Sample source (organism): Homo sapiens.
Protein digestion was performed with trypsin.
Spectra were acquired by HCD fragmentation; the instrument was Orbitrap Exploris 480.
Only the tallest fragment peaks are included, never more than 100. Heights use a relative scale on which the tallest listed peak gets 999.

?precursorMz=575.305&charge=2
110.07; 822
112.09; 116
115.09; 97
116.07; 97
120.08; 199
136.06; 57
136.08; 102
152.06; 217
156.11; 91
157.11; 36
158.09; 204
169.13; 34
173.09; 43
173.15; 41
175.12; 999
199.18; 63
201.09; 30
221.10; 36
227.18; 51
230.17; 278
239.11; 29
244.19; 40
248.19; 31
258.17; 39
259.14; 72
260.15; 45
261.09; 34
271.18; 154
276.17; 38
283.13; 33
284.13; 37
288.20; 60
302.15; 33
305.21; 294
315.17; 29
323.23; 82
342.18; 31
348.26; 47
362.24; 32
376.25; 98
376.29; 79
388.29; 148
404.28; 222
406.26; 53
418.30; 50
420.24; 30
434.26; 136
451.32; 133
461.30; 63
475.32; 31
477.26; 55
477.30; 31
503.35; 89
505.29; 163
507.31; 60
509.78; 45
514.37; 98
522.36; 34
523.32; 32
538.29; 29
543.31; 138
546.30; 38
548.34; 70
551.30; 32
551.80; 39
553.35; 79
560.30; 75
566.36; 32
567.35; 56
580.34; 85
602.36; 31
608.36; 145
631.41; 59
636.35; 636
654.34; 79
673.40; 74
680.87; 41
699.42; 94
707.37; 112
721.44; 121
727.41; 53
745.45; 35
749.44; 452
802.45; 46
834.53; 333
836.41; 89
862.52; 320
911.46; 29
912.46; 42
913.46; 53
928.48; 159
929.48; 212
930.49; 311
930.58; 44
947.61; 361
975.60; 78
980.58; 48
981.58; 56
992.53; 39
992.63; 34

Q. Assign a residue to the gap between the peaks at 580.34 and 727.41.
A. Between the peaks lies a gap of 147.07, matching phenylalanine (F), for which the residue mass is 147.07.

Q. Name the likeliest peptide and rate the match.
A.
* [TMTpro]-AFGFM[Oxidation]TR (98%)

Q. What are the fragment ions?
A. 175.12 = y1, 276.17 = y2, 376.25 = b1, 523.32 = b2, 580.34 = b3, 727.41 = b4, 157.11 = y1-H2O, 158.09 = y1-NH3, 259.14 = y2-NH3, 348.26 = a1, 699.42 = a4, 543.31 = precursor-CH4SO++, 112.09 = R-NH3 immonium, 120.08 = F immonium, 305.21 = tag ion

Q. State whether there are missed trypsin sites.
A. Missed cleavages: none.